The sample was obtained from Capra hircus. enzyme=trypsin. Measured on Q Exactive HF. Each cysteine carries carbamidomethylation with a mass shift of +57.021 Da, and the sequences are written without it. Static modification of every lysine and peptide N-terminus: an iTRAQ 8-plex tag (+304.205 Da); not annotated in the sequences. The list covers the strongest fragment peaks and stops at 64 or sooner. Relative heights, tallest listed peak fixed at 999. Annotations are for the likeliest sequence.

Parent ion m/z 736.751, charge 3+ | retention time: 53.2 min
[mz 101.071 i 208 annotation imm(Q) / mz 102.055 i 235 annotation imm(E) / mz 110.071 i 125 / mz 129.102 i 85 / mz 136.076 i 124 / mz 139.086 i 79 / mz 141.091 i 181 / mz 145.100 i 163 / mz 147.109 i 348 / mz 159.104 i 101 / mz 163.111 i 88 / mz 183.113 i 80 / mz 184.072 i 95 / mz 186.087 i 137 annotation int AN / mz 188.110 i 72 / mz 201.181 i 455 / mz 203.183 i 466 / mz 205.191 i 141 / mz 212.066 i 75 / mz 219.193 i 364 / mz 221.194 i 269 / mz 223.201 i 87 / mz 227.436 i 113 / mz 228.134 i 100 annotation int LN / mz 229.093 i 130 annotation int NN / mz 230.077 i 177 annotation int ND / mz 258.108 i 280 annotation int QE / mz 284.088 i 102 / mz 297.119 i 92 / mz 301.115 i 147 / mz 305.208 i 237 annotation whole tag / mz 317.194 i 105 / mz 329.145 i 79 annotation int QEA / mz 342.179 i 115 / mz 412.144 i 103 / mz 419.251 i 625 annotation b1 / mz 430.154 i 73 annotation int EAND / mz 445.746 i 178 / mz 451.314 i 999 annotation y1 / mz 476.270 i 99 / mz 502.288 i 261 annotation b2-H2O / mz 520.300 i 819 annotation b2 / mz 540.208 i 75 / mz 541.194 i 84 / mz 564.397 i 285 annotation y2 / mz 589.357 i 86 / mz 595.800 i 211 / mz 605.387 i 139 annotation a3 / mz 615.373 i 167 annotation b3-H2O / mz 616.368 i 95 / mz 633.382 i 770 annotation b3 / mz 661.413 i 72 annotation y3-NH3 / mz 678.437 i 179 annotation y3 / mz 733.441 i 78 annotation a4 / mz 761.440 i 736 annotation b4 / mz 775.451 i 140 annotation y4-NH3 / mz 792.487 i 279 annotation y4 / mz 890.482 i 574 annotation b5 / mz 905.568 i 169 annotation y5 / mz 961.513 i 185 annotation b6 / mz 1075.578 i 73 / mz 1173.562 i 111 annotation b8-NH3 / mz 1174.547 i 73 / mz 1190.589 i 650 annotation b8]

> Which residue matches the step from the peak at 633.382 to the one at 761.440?
The step is 128.058; glutamine (Q) has residue mass 128.059 and matches it.

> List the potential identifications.
  NTLQEANDILNNLK - 99%

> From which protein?
Laminin subunit gamma-1 (LAMC1, A0A452EL69), residues 1357 to 1370 (shared; other genes: 2).

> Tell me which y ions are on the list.
y1, y2, y3, y4 and y5.

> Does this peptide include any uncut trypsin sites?
Count: 0.

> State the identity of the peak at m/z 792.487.
m/z 792.487, ion y4, the last 4 residues (NNLK), charge 1+.